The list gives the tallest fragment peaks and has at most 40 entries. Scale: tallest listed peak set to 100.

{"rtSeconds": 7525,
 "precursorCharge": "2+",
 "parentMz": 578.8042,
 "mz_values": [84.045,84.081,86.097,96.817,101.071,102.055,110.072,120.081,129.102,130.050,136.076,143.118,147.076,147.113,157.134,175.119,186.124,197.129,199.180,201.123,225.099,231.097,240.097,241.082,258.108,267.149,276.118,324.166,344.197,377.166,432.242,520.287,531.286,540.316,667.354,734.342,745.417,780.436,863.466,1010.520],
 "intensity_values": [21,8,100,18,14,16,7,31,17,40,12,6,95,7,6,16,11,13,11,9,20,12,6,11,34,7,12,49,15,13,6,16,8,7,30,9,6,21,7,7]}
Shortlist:
#1 SHVPVFITEQ: 99%
Mods: none
Calculated mass: 1155.5924 Da
Mass error: +1.2 ppm
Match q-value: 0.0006
Precursor neutral mass: 1155.594 Da
Peptide ends: one end was not made by the enzyme
Stretches of unproven order: S1-H2, P4-V5
What each peak is: {"147.076": "y1", "276.118": "y2", "377.166": "y3", "225.099": "b2", "324.166": "b3", "520.287": "b5", "667.354": "b6", "780.436": "b7", "1010.520": "b9", "130.050": "y1-NH3", "258.108": "y2-H2O", "863.466": "b8-H2O", "432.242": "b8-H2O^2", "197.129": "internal VP", "231.097": "internal TE", "344.197": "internal PVF", "84.045": "imm(E-H2O)", "86.097": "imm(L/I)", "101.071": "imm(Q)", "102.055": "imm(E)", "110.072": "imm(H)", "120.081": "imm(F)"}

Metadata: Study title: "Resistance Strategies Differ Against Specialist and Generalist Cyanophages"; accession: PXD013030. Recorded for this sample: organism: Synechococcus; treatment: uninfected. Digestion protease: trypsin. Spectra from Q Exactive, fragmentation method HCD.